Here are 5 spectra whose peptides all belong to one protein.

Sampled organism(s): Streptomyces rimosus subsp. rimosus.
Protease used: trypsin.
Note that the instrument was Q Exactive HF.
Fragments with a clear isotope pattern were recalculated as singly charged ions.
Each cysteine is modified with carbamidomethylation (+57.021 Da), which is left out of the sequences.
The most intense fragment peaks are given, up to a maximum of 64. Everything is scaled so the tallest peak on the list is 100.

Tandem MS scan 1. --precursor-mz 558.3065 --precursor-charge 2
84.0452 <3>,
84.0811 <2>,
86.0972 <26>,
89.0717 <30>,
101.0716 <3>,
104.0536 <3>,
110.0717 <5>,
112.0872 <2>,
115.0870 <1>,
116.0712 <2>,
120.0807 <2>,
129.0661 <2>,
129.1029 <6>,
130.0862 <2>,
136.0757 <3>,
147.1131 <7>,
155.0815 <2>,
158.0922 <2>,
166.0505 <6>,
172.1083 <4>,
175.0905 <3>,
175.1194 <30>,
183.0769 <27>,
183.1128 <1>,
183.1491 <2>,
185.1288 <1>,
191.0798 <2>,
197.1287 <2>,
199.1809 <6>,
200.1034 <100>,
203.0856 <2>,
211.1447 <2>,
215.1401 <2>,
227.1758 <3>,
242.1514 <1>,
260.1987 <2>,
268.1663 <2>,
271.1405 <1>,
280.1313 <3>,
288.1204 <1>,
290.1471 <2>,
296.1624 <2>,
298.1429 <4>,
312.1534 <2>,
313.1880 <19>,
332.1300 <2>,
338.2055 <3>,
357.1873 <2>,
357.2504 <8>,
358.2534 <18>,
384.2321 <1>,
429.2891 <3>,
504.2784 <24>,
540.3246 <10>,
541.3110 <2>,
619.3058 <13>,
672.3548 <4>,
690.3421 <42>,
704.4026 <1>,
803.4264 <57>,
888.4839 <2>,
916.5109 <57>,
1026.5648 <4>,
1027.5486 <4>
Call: AQILADTLDR (confidence 0.99)
Fragment matches: 84.0452: Q-17 immonium; 86.0972: L/I immonium; 101.0716: Q immonium; 112.0872: R-17 immonium; 158.0922: y1-17; 172.1083: a2; 175.1194: y1; 183.0769: b2-17; 185.1288: LA internal; 197.1287: TL-18 internal; 199.1809: IL-28 internal; 200.1034: b2; 215.1401: TL internal; 227.1758: IL internal; 242.1514: QI internal; 288.1204: ADT internal; 290.1471: y2; 296.1624: b3-17; 313.1880: b3; 504.2784: y4; 619.3058: y5; 690.3421: y6; 803.4264: y7; 916.5109: y8; 1026.5648: y9-18; 1027.5486: y9-17

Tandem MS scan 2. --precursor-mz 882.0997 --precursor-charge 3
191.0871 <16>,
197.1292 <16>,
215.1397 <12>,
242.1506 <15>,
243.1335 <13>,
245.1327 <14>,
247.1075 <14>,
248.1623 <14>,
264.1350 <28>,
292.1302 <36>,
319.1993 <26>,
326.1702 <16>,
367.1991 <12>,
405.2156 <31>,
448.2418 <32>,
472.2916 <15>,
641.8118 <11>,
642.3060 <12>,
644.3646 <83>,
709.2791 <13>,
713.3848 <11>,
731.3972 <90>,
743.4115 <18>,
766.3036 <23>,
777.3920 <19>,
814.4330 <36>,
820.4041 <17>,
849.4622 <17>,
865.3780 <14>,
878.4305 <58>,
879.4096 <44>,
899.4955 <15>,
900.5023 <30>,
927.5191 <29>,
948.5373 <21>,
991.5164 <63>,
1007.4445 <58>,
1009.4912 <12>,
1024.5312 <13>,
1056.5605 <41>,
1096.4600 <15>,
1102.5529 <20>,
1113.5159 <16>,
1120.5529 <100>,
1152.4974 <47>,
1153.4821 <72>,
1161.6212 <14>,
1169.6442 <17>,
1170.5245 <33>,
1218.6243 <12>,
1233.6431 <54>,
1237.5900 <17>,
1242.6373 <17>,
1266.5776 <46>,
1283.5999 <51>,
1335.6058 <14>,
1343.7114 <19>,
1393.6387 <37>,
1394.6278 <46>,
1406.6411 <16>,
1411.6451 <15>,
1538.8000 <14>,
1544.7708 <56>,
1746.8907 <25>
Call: QYLPEHDTEGLQIEIM(ox)SPVEATK (confidence 0.99)
Fragment matches: 197.1292: PV internal; 215.1397: IE-28 internal; 242.1506: LQ internal; 243.1335: IE internal; 248.1623: y2; 264.1350: a2; 292.1302: b2; 319.1993: y3; 326.1702: PVE internal; 405.2156: b3; 448.2418: y4; 642.3060: b11^2+; 644.3646: y6; 709.2791: PEHDTE internal; 713.3848: y7-18; 731.3972: y7; 814.4330: y8-64; 865.3780: b7-18; 878.4305: y8; 927.5191: y9-64; 991.5164: y9; 1056.5605: y10-64; 1096.4600: b9-17; 1102.5529: y10-18; 1120.5529: y10; 1152.4974: b10-18; 1153.4821: b10-17; 1169.6442: y11-64; 1170.5245: b10; 1233.6431: y11; 1266.5776: b11-17; 1283.5999: b11; 1343.7114: y12-18; 1393.6387: b12-18; 1394.6278: b12-17; 1411.6451: b12

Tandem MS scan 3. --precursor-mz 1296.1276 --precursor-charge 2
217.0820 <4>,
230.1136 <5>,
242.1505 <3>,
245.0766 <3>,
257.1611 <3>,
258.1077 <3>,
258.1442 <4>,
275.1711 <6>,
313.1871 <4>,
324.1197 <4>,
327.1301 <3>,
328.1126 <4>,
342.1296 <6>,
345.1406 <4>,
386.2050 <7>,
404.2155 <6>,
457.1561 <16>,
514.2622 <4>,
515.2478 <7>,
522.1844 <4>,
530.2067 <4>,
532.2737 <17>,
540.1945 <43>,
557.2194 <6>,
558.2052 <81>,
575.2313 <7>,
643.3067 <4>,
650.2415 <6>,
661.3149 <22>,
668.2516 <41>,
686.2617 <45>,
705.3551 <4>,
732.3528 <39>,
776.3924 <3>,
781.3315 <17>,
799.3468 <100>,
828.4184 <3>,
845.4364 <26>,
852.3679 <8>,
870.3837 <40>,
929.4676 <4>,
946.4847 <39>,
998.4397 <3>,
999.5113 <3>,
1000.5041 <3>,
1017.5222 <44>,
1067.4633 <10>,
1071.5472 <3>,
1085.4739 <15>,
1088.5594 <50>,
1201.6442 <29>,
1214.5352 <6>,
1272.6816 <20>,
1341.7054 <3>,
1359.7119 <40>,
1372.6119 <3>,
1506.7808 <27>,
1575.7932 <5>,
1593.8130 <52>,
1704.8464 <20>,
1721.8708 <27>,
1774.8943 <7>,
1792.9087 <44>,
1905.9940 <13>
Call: (pyro)-QTEDTQLAQSFSALAATLAEQEQK (confidence 0.99)
Fragment matches: 217.0820: DT internal; 230.1136: TQ internal; 242.1505: QL internal; 245.0766: ED internal; 257.1611: y2-18; 258.1077: EQ internal; 258.1442: y2-17; 275.1711: y2; 313.1871: QLA internal; 324.1197: b3-18; 327.1301: DTQ-18 internal; 342.1296: b3; 345.1406: DTQ internal; 386.2050: y3-18; 404.2155: y3; 457.1561: b4; 514.2622: y4-18; 515.2478: y4-17; 530.2067: a5; 532.2737: y4; 540.1945: b5-18; 558.2052: b5; 643.3067: y5-18; 661.3149: y5; 668.2516: b6-18; 686.2617: b6; 732.3528: y6; 781.3315: b7-18; 799.3468: b7; 828.4184: y7-17; 845.4364: y7; 852.3679: b8-18; 870.3837: b8; 946.4847: y8; 998.4397: b9; 999.5113: y9-18; 1000.5041: y9-17; 1017.5222: y9; 1067.4633: b10-18; 1085.4739: b10; 1088.5594: y10; 1201.6442: y11; 1214.5352: b11-18; 1272.6816: y12; 1341.7054: y13-18; 1359.7119: y13; 1372.6119: b13-18; 1506.7808: y14; 1575.7932: y15-18; 1593.8130: y15; 1704.8464: y16-17; 1721.8708: y16; 1774.8943: y17-18; 1792.9087: y17; 1905.9940: y18

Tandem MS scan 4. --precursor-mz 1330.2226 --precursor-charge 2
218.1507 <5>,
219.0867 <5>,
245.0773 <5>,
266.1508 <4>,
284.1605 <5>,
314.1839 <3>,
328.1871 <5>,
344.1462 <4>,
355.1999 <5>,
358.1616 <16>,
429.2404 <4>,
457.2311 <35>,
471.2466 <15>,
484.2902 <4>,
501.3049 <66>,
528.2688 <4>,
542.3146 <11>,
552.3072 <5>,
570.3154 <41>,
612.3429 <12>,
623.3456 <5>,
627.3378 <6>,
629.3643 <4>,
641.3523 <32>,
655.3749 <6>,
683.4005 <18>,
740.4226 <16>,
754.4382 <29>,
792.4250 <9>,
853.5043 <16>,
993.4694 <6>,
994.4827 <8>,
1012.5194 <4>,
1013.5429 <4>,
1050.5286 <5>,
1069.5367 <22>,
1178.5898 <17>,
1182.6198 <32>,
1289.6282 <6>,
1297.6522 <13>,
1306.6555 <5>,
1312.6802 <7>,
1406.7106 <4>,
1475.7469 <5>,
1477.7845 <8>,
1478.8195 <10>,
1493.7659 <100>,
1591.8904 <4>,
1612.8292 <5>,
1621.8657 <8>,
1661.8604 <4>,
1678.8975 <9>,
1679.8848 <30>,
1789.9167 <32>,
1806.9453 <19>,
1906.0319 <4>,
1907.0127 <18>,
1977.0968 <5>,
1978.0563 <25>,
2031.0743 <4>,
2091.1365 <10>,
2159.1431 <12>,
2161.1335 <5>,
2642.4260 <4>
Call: IVDELIAVQGKPVDIGGYYQPSVAK (confidence 0.99)
Fragment matches: 218.1507: y2; 245.0773: DE internal; 266.1508: PSV-18 internal; 284.1605: PSV internal; 314.1839: QGK internal; 328.1871: b3; 344.1462: VDE internal; 355.1999: PSVA internal; 358.1616: DEL internal; 457.2311: b4; 471.2466: DELI internal; 501.3049: y5; 552.3072: b5-18; 570.3154: b5; 612.3429: y6-17; 629.3643: y6; 683.4005: b6; 754.4382: b7; 792.4250: y7; 853.5043: b8; 1012.5194: y9; 1069.5367: y10; 1182.6198: y11; 1297.6522: y12; 1475.7469: y14-18; 1493.7659: y14; 1621.8657: y15; 1661.8604: y16-17; 1678.8975: y16; 1789.9167: y17-17; 1806.9453: y17; 2031.0743: b19; 2159.1431: b20

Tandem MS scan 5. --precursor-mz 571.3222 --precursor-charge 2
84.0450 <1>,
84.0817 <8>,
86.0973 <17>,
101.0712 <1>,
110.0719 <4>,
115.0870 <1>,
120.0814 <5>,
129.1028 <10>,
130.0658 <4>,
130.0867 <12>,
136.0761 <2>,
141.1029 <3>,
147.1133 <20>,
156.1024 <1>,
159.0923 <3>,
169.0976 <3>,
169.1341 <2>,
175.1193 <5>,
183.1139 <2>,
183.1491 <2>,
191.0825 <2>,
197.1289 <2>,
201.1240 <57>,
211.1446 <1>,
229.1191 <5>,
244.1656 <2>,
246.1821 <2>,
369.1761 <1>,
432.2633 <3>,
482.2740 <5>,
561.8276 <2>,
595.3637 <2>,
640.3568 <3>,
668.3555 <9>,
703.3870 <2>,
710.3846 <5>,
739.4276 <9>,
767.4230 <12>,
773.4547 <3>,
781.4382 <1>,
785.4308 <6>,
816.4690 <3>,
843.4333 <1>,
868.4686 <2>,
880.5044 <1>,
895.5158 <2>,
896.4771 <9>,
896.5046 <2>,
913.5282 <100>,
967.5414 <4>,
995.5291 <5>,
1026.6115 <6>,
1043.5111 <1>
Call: DIPIRDWVK (confidence 0.99)
Fragment matches: 84.0817: K-17 immonium; 86.0973: L/I immonium; 129.1028: y1-18; 130.0867: y1-17; 147.1133: y1; 159.0923: W immonium; 183.1491: IP-28 internal; 201.1240: a2; 211.1446: IP internal; 229.1191: b2; 246.1821: y2; 432.2633: y3; 482.2740: PIRD internal; 595.3637: b5; 668.3555: PIRDW internal; 703.3870: y5; 710.3846: b6; 767.4230: PIRDWV internal; 816.4690: y6; 868.4686: a7; 895.5158: y7-18; 896.4771: b7; 896.5046: y7-17; 913.5282: y7; 967.5414: a8; 995.5291: b8; 1026.6115: y8

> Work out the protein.
Isocitrate dehydrogenase [NADP] (icd2, A0ABY3ZAJ5).

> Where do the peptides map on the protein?
DIPIRDWVK (461-469), QYLPEHDTEGLQIEIMSPVEATK (502-524), AQILADTLDR (624-633), QTEDTQLAQSFSALAATLAEQEQK (672-695), IVDELIAVQGKPVDIGGYYQPSVAK (696-720).

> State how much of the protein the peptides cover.
Coverage by residue: 91 of 740 (12%).